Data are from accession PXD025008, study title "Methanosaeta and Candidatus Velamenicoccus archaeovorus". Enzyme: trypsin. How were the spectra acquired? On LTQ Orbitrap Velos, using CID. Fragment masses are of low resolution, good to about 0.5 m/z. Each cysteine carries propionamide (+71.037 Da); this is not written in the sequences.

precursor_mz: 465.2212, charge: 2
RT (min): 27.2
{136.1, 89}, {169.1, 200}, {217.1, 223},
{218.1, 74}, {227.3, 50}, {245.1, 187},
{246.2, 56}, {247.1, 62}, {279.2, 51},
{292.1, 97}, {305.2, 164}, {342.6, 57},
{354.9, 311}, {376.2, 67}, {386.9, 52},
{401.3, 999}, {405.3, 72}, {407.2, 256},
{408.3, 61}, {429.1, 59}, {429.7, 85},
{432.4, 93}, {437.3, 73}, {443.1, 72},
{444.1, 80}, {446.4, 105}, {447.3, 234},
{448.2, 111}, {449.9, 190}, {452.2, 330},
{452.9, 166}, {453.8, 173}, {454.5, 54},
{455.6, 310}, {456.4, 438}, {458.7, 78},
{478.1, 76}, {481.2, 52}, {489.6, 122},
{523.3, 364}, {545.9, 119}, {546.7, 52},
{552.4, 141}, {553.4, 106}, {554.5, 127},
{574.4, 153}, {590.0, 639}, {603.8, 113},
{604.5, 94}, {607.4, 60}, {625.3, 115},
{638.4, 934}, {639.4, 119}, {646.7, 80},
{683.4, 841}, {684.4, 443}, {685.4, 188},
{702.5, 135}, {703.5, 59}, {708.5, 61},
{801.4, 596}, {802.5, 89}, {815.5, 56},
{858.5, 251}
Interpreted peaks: y3 305.2, y4 452.2, y5 523.3, y6 638.4, y7 801.4, y7++ 401.3, y8 858.5, y8++ 429.7, b3 292.1, b4 407.2, b5 478.1, b6 625.3, b6-H2O 607.4, p-H2O++ 456.4, Y immonium 136.1, b4 iso1 408.3, y6 iso1 639.4, y7 iso1 802.5
Proposed sequence: AGYDAFSAK 99%
Mods: none
Intensity explained: 43%
Backbone bonds with an ion: 6 of 8
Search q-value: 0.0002
Neutral mass: 928.428 Da
Order taken from the database: S7-K9